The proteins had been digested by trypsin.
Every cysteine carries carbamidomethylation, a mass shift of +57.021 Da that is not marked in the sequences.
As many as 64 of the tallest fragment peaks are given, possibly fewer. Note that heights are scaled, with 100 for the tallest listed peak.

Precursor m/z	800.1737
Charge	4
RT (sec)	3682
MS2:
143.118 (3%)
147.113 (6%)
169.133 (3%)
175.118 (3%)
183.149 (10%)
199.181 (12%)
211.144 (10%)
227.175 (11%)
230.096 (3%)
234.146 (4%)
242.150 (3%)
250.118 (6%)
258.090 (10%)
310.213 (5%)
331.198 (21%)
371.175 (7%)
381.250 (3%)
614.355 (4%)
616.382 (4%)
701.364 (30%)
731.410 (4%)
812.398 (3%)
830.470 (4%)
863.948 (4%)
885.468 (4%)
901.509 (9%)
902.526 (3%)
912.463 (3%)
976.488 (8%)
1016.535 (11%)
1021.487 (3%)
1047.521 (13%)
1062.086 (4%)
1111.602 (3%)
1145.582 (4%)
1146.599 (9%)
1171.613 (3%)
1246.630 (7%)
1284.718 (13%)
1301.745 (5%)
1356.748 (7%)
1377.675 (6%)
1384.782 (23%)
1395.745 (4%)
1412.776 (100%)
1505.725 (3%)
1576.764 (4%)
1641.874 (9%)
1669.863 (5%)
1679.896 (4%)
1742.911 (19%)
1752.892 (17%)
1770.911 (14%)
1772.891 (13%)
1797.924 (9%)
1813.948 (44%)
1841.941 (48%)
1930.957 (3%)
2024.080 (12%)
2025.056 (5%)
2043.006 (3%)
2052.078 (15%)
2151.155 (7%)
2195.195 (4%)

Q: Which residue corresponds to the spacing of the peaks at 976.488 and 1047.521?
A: Difference 71.033, in line with alanine (A) (residue mass 71.037).

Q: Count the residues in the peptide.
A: Residue count: 29.

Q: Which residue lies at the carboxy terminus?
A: K, that is, lysine.

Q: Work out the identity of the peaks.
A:
147.113  y1
234.146  y2
331.198  y3
701.364  y6
976.488  y8
1047.521  y9
1146.599  y10
1356.748  y12
614.355  b11(2+)
1284.718  b12
1412.776  b13
1669.863  b15
1770.911  b16
1841.941  b17
2052.078  b19
2151.155  b20
1111.602  b21(2+)
812.398  y7-NH3
1395.745  b13-NH3
1752.892  b16-H2O
912.463  b17-H2O(2+)
1384.782  a13
1641.874  a15
1742.911  a16
1813.948  a17
2024.080  a19
183.149  internal PL-CO
211.144  internal PL
230.096  internal PC-CO
258.090  internal PC
310.213  internal PLV
371.175  internal PCI
381.250  internal APLV

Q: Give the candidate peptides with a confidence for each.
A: VRSVLRPSQFGGQPCTAPLVAFQPCIPSK - 99%

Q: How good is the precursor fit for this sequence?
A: The theoretical value, m/z 800.1732, yields a relative error of +0.6 ppm.

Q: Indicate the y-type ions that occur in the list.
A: y1, y2, y3, y6, y8, y9, y10 and y12.

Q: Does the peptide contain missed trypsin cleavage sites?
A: 1 missed: after R2.